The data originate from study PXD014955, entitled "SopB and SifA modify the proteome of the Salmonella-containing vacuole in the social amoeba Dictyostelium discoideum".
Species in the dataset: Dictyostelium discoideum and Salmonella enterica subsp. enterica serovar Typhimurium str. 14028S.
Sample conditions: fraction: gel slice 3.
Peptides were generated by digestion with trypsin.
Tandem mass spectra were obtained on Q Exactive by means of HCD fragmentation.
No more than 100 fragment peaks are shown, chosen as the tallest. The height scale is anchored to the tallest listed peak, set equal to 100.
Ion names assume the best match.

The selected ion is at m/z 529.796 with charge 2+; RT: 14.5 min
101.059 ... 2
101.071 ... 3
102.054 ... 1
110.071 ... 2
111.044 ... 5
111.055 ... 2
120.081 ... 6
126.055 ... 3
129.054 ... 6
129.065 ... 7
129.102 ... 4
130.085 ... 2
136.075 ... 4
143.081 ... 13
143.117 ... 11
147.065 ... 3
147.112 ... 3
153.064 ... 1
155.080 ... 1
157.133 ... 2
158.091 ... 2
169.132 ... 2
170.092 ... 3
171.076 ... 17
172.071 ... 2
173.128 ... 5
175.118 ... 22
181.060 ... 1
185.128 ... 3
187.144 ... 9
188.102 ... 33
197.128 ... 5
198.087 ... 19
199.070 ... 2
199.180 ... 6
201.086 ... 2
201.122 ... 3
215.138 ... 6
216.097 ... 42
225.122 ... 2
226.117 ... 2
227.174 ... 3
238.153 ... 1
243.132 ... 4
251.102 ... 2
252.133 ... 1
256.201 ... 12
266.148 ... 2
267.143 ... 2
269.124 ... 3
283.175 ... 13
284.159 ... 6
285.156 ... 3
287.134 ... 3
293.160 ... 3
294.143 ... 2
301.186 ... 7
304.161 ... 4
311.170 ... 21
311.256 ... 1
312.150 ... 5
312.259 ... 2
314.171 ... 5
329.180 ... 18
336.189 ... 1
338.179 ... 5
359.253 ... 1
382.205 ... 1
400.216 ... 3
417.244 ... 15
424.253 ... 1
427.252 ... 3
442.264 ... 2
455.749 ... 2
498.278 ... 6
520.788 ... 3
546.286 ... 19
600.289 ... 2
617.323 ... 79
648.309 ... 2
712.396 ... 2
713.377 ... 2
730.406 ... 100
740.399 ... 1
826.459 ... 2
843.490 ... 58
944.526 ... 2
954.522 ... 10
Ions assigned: {"175.118": "y1", "304.161": "y2", "417.244": "y3", "546.286": "y4", "617.323": "y5", "730.406": "y6", "843.490": "y7", "216.097": "b2", "329.180": "b3", "442.264": "b4", "158.091": "y1-NH3", "287.134": "y2-NH3", "400.216": "y3-NH3", "712.396": "y6-H2O", "713.377": "y6-NH3", "826.459": "y7-NH3", "198.087": "b2-H2O", "199.070": "b2-NH3", "311.170": "b3-H2O", "312.150": "b3-NH3", "424.253": "b4-H2O", "188.102": "a2", "301.186": "a3", "520.788": "precursor-H2O^2", "157.133": "internal LA-CO", "185.128": "internal LA", "187.144": "internal TL-CO", "197.128": "internal TL-H2O", "199.180": "internal LL-CO", "201.086": "internal AE", "215.138": "internal TL", "225.122": "internal EL-H2O", "227.174": "internal LL", "243.132": "internal EL", "314.171": "internal LAE", "427.252": "internal LLAE", "102.054": "immonium E"}
Peptide: NTLLAELER (99%)
Chemical formula: C45H79N13O16 | Calculated monoisotopic mass: 1057.5768 Da | Matched intensity: 72% | Bonds covered: 7 of 8 | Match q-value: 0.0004 | From protein: Alpha-actinin A (abpA, P05095) | Species: Dictyostelium discoideum | Measured neutral mass: 1057.577 Da | Residues whose order the peaks leave open: N1-T2